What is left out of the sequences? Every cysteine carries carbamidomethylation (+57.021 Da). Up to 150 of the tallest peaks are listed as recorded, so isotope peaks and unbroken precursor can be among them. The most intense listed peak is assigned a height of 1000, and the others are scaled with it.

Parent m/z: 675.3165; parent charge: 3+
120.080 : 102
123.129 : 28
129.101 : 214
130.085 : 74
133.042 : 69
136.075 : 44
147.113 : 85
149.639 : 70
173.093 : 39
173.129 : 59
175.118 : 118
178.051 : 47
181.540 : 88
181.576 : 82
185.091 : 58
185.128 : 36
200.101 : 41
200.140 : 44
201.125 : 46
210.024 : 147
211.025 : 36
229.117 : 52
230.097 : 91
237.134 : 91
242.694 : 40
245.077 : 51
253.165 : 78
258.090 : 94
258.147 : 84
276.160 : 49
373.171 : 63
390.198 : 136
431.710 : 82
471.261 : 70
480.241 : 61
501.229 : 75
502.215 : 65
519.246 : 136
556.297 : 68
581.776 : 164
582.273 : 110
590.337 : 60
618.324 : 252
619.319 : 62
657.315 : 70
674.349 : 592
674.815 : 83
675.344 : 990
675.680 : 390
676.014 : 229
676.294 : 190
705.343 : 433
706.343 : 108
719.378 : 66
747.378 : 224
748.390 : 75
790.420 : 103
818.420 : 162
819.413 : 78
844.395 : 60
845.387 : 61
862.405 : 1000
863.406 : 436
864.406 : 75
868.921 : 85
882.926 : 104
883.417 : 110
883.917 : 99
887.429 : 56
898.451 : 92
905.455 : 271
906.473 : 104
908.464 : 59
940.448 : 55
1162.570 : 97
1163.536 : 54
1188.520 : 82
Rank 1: IRNSFEDPCSLSVENEK
Conf.: 0.99
Modifications: only the fixed ones
Calculated mass: 2022.9317 Da
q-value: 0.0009
Specificity: one end was not made by the enzyme
Residues the ladder does not order: I1-S4, S12-V13
Fragment ions: 862.405 b7, 863.406 b7 isotope, 705.343 y6, 905.455 y8, 618.324 b5, 747.378 b6, 129.101 y1-H2O, 581.776 y10++, 818.420 y7, 519.246 y4, 390.198 y3, 582.273 y10++ isotope, 706.343 y6 isotope, 120.080 F immonium, 258.090 internal PC, 230.097 internal PC-CO, 147.113 y1, 258.147 y2-H2O, 1188.520 b10-H2O, 431.710 b7++, 253.165 b2-NH3, 864.406 b7 2nd isotope, 501.229 y4-H2O, 130.085 y1-NH3, 471.261 b4, 133.042 C(cam) immonium, 502.215 y4-NH3, 373.171 y3-NH3, 845.387 b7-NH3, 480.241 b8++, 844.395 b7-H2O, 590.337 a5, 173.129 internal SL-CO, 229.117 internal VE, 245.077 internal ED, 276.160 y2, 201.125 internal SL

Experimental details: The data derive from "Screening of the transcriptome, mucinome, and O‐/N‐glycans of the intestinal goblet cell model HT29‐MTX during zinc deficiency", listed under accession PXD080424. The biological material was derived from Homo sapiens. Peptides were produced with trypsin as the protease. Spectra were recorded on Orbitrap Eclipse using HCD fragmentation.